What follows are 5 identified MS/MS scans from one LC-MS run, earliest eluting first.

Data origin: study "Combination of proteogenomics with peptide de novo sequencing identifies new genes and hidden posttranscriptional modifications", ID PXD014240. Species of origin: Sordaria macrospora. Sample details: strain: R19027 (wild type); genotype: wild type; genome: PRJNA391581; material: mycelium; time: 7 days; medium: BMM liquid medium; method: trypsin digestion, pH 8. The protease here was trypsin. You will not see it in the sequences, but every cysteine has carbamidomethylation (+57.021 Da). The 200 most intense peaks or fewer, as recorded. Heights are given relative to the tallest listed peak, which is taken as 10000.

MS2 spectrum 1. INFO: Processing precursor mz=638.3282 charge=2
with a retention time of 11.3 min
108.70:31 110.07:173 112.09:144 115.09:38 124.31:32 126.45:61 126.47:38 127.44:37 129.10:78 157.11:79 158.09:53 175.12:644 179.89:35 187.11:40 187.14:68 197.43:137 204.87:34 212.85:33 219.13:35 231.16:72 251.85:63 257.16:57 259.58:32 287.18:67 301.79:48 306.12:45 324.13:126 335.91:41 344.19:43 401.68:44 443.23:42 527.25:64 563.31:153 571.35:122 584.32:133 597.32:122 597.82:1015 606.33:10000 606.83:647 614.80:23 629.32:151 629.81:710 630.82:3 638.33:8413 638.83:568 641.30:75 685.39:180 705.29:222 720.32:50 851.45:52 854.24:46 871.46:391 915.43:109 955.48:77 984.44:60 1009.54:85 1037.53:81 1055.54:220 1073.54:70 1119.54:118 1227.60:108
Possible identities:
1. RGTM[Oxidation]ENPISVR | 99%
Cleavages seen: 6 of 10 | Species: Sordaria macrospora | Neutral mass: 1274.642 Da
Peak annotations:
- 112.09: imm(R-NH3)
- 157.11: y1-H2O
- 158.09: y1-NH3
- 175.12: y1
- 257.16: y2-NH3
- 287.18: a3
- 344.19: y3-NH3
- 401.68: b7 2+
- 527.25: b5-CH4SO
- 571.35: y5
- 606.33: parent-CH4SO 2+
- 606.83: parent-CH4SO 2+ 13C
- 629.32: parent-H2O 2+
- 629.81: parent-NH3 2+
- 638.33: parent 2+
- 638.83: parent 2+ 13C
- 641.30: b6-CH4SO
- 685.39: y6
- 705.29: b6
- 915.43: b8
- 984.44: b9-H2O
- 1037.53: b10-CH4SO
- 1055.54: y10-CH4SO
- 1119.54: y10

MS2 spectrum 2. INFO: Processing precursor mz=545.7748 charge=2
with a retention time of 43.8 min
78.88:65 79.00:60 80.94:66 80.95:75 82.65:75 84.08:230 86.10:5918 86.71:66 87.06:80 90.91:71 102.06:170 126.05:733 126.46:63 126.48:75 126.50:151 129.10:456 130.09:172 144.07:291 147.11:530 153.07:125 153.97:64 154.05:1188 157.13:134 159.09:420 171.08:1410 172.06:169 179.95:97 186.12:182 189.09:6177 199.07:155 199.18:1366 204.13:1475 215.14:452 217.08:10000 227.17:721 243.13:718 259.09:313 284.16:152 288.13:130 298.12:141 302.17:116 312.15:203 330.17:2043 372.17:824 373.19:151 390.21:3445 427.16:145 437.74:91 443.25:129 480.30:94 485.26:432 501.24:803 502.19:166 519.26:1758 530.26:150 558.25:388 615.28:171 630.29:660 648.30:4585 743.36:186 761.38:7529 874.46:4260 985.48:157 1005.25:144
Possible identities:
1. SEILEEWGK | 99%
Cleavages seen: 7 of 8 | Species: Sordaria macrospora | Neutral mass: 1089.535 Da
Peak annotations:
- 84.08: imm(K-NH3)
- 86.10: imm(L/I)
- 102.06: imm(E)
- 129.10: y1-H2O
- 130.09: y1-NH3
- 147.11: y1
- 159.09: imm(W)
- 186.12: y2-H2O
- 189.09: a2
- 199.07: b2-H2O
- 199.18: int. IL-CO
- 204.13: y2
- 215.14: int. EI-CO
- 217.08: b2
- 227.17: int. IL
- 243.13: int. EI
- 259.09: int. EE
- 302.17: a3
- 312.15: b3-H2O
- 330.17: b3
- 372.17: int. LEE
- 373.19: y3-NH3
- 390.21: y3
- 437.74: y7 2+
- 443.25: b4
- 485.26: int. EILE
- 501.24: y4-H2O
- 502.19: int. EEWG
- 519.26: y4
- 558.25: int. LEEW
- 630.29: y5-H2O
- 648.30: y5
- 743.36: y6-H2O
- 761.38: y6
- 874.46: y7

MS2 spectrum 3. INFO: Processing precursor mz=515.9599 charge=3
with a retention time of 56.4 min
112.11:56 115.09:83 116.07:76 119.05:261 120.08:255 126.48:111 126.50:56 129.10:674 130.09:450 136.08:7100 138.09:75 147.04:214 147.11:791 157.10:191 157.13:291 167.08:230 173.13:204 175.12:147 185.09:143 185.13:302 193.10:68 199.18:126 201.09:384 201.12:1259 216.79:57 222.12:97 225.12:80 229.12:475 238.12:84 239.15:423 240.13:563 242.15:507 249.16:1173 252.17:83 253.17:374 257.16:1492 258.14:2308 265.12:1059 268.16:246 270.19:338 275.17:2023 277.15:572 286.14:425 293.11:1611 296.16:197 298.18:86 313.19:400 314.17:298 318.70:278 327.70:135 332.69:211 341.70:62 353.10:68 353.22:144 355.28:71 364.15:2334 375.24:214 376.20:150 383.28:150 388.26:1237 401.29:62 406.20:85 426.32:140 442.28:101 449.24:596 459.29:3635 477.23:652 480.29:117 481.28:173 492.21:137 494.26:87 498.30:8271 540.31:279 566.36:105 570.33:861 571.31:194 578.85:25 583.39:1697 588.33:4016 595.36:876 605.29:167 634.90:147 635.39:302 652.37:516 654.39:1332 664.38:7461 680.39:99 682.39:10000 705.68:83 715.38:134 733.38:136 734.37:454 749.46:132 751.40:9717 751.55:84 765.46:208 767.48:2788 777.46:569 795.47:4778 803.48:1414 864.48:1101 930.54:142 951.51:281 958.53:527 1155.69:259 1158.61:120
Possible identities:
1. LRLDPSIYEAIQK | 99%
Cleavages seen: 11 of 12 | Species: Sordaria macrospora | Neutral mass: 1544.858 Da
Peak annotations:
- 129.10: y1-H2O
- 130.09: y1-NH3
- 136.08: imm(Y)
- 138.09: y2 2+
- 147.11: y1
- 157.10: int. PS-CO
- 157.13: int. AI-CO
- 167.08: int. PS-H2O
- 173.13: int. SI-CO
- 185.09: int. PS
- 185.13: int. AI
- 201.09: int. EA
- 201.12: int. SI
- 229.12: int. LD
- 242.15: int. IQ
- 249.16: int. IY-CO
- 253.17: b2-NH3
- 257.16: y2-H2O
- 258.14: y2-NH3
- 265.12: int. YE-CO
- 270.19: b2
- 275.17: y2
- 277.15: int. IY
- 293.11: int. YE
- 296.16: int. EAI-H2O
- 298.18: b5 2+
- 313.19: int. AIQ
- 314.17: int. EAI
- 332.69: b6-H2O 2+
- 341.70: b6 2+
- 355.28: a3
- 364.15: int. YEA
- 376.20: y6 2+
- 383.28: b3
- 388.26: y3
- 406.20: int. IYE
- 459.29: y4
- 477.23: int. IYEA
- 480.29: b4-H2O
- 481.28: b4-NH3
- 498.30: b4
- 570.33: y5-H2O
- 571.31: y5-NH3
- 588.33: y5
- 595.36: b5
- 654.39: a6
- 664.38: b6-H2O
- 682.39: b6
- 734.37: y6-NH3
- 751.40: y6
- 767.48: a7
- 777.46: b7-H2O
- 795.47: b7
- 864.48: y7
- 930.54: a8
- 951.51: y8
- 958.53: b8
- 1158.61: b10

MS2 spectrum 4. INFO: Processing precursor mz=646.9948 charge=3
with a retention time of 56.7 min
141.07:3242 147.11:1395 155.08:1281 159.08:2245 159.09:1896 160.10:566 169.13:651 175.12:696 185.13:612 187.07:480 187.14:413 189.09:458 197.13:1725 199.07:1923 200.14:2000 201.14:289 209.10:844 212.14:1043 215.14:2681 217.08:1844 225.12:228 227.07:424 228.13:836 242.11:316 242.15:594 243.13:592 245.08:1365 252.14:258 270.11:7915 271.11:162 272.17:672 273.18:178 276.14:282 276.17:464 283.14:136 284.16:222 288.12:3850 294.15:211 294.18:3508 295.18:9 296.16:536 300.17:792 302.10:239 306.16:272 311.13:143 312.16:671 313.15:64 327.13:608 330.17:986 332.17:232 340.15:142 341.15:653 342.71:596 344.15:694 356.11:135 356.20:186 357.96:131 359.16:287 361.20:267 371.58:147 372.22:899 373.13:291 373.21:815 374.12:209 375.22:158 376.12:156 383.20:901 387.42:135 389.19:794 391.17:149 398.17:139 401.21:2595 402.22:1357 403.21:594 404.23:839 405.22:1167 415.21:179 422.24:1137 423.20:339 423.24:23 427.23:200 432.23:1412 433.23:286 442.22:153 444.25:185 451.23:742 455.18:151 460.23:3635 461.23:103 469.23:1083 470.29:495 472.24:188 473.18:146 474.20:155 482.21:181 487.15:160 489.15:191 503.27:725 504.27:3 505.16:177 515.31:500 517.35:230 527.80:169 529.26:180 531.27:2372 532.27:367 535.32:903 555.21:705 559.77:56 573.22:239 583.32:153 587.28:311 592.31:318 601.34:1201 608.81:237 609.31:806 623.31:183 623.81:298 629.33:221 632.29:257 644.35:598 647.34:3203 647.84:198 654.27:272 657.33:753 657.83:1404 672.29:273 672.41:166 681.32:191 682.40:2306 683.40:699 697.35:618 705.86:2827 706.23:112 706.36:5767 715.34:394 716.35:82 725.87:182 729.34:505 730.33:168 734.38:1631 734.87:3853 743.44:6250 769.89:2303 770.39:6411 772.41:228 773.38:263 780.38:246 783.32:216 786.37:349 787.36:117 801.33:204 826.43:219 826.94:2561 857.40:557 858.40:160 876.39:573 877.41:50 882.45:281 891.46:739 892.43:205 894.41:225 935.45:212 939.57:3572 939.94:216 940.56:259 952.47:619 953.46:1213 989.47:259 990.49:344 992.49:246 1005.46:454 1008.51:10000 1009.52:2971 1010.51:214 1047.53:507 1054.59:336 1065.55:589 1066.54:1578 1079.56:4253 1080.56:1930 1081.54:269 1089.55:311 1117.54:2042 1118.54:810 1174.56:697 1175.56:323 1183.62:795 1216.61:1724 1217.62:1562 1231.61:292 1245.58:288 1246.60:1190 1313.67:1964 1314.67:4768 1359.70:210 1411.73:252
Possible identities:
1. ASEIAGPPHAPNDFLQFK | 99%
Cleavages seen: 14 of 17 | Species: Sordaria macrospora | Neutral mass: 1937.963 Da
Peak annotations:
- 141.07: b2-H2O
- 147.11: y1
- 159.08: b2
- 242.15: int. IAG
- 252.14: int. GPP
- 270.11: b3-H2O
- 271.11: b3-H2O 13C
- 276.17: y2-H2O
- 283.14: int. APN
- 288.12: b3
- 294.18: y2
- 295.18: y2 13C
- 306.16: int. PHA
- 312.16: int. SEI-H2O
- 327.13: int. PND
- 330.17: int. SEI
- 332.17: int. PPH
- 383.20: b4-H2O
- 389.19: int. GPPH
- 398.17: int. APND
- 403.21: int. PPHA
- 404.23: y3-H2O
- 405.22: y3-NH3
- 422.24: y3
- 423.24: y3 13C
- 472.24: b5
- 474.20: int. PNDF
- 529.26: b6
- 535.32: y4
- 587.28: int. PNDFL
- 608.81: y10 2+
- 657.33: y11 2+
- 682.40: y5
- 683.40: y5 13C
- 697.35: y12-NH3 2+
- 705.86: y12 2+
- 715.34: int. PNDFLQ
- 716.35: int. PNDFLQ 13C
- 734.38: y13 2+
- 769.89: y14 2+
- 826.43: y15 2+
- 1008.51: y8
- 1009.52: y8 13C
- 1079.56: y9
- 1080.56: y9 13C
- 1216.61: y10
- 1217.62: y10 13C
- 1313.67: y11
Looks chimeric with: EAAGEDVEMEDEVEDPVPELTKR, charge 4, m/z 647.55; its peaks: y1 175.12, y4 517.35, b6 573.22, b7 672.29, y6 743.44, b8 801.33, y8 939.57, y9 1054.59

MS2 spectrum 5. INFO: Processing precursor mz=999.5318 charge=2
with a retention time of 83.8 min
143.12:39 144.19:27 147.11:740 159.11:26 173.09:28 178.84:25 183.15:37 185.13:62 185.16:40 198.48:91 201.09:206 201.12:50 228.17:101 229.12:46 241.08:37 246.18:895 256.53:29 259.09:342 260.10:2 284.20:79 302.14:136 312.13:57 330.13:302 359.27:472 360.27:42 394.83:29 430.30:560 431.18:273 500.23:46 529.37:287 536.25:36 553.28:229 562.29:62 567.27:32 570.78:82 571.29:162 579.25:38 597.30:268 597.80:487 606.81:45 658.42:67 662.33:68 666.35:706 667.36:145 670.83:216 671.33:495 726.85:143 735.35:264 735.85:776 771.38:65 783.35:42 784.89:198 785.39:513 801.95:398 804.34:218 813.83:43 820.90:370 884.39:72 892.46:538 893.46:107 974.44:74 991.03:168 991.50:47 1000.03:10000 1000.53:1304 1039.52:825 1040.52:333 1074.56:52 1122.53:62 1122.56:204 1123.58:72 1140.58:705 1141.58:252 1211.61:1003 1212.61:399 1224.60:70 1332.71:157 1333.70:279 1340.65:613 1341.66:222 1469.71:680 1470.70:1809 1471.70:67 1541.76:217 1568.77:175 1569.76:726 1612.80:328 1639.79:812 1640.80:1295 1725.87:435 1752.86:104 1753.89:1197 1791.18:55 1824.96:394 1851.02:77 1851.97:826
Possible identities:
1. [Gln->pyro-Glu]-QLGDRLPEFTAEEVALVK | 99%
Cleavages seen: 12 of 17 | Species: Sordaria macrospora | Neutral mass: 1997.049 Da
Peak annotations:
- 147.11: y1
- 173.09: int. TA
- 185.13: int. AL
- 201.09: int. AE
- 201.12: int. EV-CO
- 228.17: y2-H2O
- 229.12: int. EV
- 241.08: int. EE-H2O
- 246.18: y2
- 259.09: int. EE
- 260.10: int. EE 13C
- 284.20: int. VAL
- 302.14: int. TAE
- 330.13: int. AEE
- 359.27: y3
- 360.27: y3 13C
- 430.30: y4
- 431.18: int. TAEE
- 529.37: y5
- 536.25: b5-NH3
- 553.28: b5
- 562.29: b10-NH3 2+
- 570.78: b10 2+
- 597.30: b11-H2O 2+
- 597.80: b11-NH3 2+
- 658.42: y6
- 666.35: b6
- 667.36: b6 13C
- 670.83: b12 2+
- 726.85: b13-NH3 2+
- 735.35: b13 2+
- 784.89: b14 2+
- 892.46: b8
- 893.46: b8 13C
- 991.03: parent-NH3 2+
- 1039.52: b9
- 1040.52: b9 13C
- 1122.56: b10-H2O
- 1140.58: b10
- 1141.58: b10 13C
- 1211.61: b11
- 1212.61: b11 13C
- 1332.71: y12
- 1340.65: b12
- 1341.66: b12 13C
- 1469.71: b13
- 1568.77: b14
- 1639.79: b15
- 1640.80: b15 13C
- 1752.86: b16
- 1851.97: b17